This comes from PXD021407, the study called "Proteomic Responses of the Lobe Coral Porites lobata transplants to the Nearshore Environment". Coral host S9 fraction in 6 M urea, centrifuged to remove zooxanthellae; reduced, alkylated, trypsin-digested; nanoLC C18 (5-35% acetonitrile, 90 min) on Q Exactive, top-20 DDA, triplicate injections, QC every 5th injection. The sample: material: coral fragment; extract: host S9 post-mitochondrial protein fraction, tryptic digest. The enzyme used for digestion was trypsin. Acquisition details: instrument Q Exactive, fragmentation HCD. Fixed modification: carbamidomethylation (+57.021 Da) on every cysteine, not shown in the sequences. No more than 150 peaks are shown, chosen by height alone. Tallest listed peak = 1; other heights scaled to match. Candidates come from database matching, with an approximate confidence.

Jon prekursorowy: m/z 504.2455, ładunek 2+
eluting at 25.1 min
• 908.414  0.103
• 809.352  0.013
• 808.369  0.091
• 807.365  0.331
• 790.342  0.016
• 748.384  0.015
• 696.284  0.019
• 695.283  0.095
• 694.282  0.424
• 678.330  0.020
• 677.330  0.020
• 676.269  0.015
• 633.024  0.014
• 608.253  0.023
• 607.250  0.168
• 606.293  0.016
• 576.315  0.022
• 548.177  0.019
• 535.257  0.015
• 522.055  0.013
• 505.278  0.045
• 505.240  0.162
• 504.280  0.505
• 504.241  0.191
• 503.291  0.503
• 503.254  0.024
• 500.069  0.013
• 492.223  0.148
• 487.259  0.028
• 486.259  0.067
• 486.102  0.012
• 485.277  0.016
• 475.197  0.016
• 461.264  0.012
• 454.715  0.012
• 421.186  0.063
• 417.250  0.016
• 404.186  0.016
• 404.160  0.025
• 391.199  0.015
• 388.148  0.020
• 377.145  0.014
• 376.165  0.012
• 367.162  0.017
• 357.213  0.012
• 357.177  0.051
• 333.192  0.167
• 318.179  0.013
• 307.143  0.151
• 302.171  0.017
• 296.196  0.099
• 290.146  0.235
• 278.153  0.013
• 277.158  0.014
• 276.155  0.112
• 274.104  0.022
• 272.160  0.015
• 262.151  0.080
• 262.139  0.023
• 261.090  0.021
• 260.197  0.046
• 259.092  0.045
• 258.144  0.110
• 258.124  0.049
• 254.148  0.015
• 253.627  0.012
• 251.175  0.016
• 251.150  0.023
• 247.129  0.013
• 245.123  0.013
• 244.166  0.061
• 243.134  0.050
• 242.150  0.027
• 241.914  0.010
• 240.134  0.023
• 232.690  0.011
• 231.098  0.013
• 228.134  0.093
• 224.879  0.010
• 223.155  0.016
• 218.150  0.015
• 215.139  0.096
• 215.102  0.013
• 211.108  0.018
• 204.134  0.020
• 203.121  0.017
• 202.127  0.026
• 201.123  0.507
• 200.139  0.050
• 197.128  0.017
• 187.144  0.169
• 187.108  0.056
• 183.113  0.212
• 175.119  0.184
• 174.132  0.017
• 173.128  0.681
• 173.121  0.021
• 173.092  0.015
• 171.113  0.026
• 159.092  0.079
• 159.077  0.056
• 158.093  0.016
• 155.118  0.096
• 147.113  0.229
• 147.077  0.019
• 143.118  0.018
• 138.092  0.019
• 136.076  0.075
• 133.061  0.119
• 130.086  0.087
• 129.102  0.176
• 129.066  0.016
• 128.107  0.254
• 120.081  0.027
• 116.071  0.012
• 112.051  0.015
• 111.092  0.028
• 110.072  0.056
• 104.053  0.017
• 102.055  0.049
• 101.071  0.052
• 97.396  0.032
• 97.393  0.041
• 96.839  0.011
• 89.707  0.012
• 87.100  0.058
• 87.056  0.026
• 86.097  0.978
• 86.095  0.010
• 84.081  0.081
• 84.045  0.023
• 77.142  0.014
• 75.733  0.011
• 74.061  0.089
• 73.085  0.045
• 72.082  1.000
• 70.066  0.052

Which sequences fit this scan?
VTLSDANCK, probability 99%

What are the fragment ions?
72.082: imm V
86.097: imm L/I
173.128: a2
201.123: b2
694.282: y6
807.365: y7
147.113: y1
183.113: b2-H2O
504.241: prec++
129.102: y1-H2O
187.144: internal-TL-CO
607.250: y5
307.143: y2
492.223: y4
908.414: y8
296.196: b3-H2O
215.139: internal-TL
695.283: y6 isotope
808.369: y7 isotope
74.061: imm T
130.086: y1-NH3
84.081: imm K-NH3
421.186: y3
87.100: imm L/I isotope
73.085: imm V isotope
87.056: imm N
202.127: b2 isotope
404.160: y3-NH3
608.253: y5 isotope
274.104: internal-SDA
388.148: internal-SDAN
696.284: y6 2nd isotope
302.171: internal-TLS
174.132: a2 isotope
197.128: internal-TL-H2O
404.186: y7++
790.342: y7-NH3
475.197: y4-NH3
676.269: y6-H2O
454.715: y8++

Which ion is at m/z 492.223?
The peak at m/z 492.223 belongs to y4, i.e. the last 4 residues (ANCK), charge 1+.

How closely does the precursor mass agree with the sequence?
Computed m/z 504.2449, giving +1.1 ppm error.

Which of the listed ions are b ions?
b2.

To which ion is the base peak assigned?
The ion imm V gives the peak at m/z 72.082; it corresponds to the immonium ion of valine.